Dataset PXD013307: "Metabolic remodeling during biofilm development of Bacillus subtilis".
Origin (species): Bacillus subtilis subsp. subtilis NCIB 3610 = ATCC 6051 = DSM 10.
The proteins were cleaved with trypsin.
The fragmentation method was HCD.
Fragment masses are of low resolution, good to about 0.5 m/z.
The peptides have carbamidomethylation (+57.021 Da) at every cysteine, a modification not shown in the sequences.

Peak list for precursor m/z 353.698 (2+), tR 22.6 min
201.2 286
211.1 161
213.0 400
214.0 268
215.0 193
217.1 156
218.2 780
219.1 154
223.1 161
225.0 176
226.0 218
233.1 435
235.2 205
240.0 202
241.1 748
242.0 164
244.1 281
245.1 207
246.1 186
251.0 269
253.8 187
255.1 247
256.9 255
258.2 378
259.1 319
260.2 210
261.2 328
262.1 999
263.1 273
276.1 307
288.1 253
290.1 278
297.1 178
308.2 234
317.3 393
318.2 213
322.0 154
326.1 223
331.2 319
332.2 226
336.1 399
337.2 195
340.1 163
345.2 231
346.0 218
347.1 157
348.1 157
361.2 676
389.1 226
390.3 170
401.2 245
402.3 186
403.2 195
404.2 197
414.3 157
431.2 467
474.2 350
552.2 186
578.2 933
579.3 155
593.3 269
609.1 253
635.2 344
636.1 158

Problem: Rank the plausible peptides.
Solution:
  GAFNVAK	0.90

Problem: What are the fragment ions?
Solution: y2 218.2 | y3 317.3 | y4 431.2 | b3 276.1 | y2-NH3 201.2

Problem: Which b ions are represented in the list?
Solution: b3.